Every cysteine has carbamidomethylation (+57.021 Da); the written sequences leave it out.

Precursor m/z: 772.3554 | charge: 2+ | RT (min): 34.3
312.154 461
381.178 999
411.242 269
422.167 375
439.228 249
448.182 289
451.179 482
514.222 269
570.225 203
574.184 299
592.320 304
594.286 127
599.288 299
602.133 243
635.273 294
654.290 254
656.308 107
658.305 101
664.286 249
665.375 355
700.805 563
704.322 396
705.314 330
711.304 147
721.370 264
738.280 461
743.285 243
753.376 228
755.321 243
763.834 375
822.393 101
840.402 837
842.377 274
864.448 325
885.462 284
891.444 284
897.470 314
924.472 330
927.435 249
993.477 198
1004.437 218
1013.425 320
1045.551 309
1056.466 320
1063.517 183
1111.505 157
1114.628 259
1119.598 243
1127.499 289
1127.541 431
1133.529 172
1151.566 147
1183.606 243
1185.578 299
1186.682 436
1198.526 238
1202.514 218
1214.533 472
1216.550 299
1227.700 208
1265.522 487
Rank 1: ETVSAESSVM(ox)CLSK (99%)
Modified residues: oxidation on M10; Molecular formula: C61H106N16O26S2; Mass error: +3.7 ppm; Matched intensity: 22%; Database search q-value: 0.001; Protein match: Elongation factor 2 (EEF2, A0A8C9YUL0)
Ions assigned:
312.154 461 b3-H2O
381.178 999 ?
411.242 269 ?
422.167 375 ?
439.228 249 ?
448.182 289 ?
451.179 482 ?
514.222 269 ?
570.225 203 ?
574.184 299 ?
592.320 304 ?
594.286 127 ?
599.288 299 ?
602.133 243 ?
635.273 294 ?
654.290 254 y5
656.308 107 ?
658.305 101 ?
664.286 249 ?
665.375 355 ?
700.805 563 ?
704.322 396 b7
705.314 330 ?
711.304 147 ?
721.370 264 ?
738.280 461 ?
743.285 243 ?
753.376 228 y6
755.321 243 ?
763.834 375 p-NH3^2
822.393 101 y7-H2O
840.402 837 y7
842.377 274 ?
864.448 325 ?
885.462 284 ?
891.444 284 ?
897.470 314 ?
924.472 330 ?
927.435 249 y8
993.477 198 ?
1004.437 218 ?
1013.425 320 ?
1045.551 309 ?
1056.466 320 y9
1063.517 183 y10-CH4SO
1111.505 157 ?
1114.628 259 ?
1119.598 243 ?
1127.499 289 y10
1127.541 431 ?
1133.529 172 ?
1151.566 147 ?
1183.606 243 ?
1185.578 299 ?
1186.682 436 ?
1198.526 238 ?
1202.514 218 ?
1214.533 472 y11
1216.550 299 ?
1227.700 208 ?
1265.522 487 ?

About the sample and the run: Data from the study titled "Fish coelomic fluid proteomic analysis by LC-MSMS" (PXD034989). Digestion was done with trypsin. The instrument in this experiment was timsTOF Pro.